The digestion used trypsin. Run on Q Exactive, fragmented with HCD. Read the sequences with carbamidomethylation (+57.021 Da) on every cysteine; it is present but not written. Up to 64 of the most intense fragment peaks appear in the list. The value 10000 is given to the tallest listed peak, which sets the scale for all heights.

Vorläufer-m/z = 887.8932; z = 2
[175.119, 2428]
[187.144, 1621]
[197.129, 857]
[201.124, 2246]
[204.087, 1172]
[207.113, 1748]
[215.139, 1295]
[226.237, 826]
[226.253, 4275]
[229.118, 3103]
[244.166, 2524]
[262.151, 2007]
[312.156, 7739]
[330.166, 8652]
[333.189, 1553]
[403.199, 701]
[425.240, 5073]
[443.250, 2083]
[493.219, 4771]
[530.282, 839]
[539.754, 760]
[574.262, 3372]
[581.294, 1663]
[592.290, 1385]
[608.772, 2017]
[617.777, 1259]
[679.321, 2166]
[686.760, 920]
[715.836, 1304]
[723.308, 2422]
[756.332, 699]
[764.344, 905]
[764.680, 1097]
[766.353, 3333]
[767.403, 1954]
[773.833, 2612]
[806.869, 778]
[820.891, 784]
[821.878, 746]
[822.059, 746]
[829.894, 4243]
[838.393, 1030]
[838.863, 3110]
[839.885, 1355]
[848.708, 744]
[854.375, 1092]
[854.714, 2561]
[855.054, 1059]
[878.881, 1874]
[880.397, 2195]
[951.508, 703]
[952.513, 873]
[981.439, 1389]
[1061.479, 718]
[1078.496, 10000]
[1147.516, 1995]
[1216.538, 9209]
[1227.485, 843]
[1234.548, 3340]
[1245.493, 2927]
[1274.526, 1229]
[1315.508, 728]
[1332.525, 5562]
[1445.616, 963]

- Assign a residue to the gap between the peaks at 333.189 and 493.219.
  Here the gap is 160.030, a match for cysteine (C) with carbamidomethylation with its residue mass of 160.031.

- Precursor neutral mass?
  The expression (m/z − 1.00728) × 2 evaluates to 1773.772 Da.

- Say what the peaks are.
  y1 +R at 175.119, y2 +S at 262.151, y3 +A at 333.189, y4 +C at 493.219, y5 +V at 592.290, y6 +S at 679.321, y7 +S at 766.353, y8 +N at 880.397, y9 +T at 981.439, y10 +P at 1078.496, y10++ at 539.754, y11 +S[+79.9663] at 1245.493, y12 +S at 1332.525, y13 +L at 1445.616, y13++ at 723.308, y14++ +T at 773.833, b2 +DL at 229.118, b3 +T at 330.166, b4 +L at 443.250, b5 +S at 530.282, y11-H3PO4 at 1147.516, y11-H2O at 1227.485, y11-H3PO4++ at 574.262, y12-H3PO4 at 1234.548, y12-NH3 at 1315.508, y12-H3PO4++ at 617.777, b3-H2O at 312.156, b4-H2O at 425.240, a2 at 201.124, parent-H2O++ at 878.881, internal-LT-CO at 187.144, internal-LT-H2O at 197.129, internal-LT at 215.139

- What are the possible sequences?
  DLTLSS[+79.9663]PTNSSVCASR
Confidence: 0.99

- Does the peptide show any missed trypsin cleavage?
  Zero.

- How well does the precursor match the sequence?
  The calculated m/z comes out at 887.8875, for an error of +6.4 ppm.

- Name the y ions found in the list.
  y1, y2, y3, y4, y5, y6, y7, y8, y9, y10, y11, y12, y13 and y14.

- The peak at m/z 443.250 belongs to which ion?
  m/z 443.250, ion b4, the first 4 residues (DLTL), charge 1+.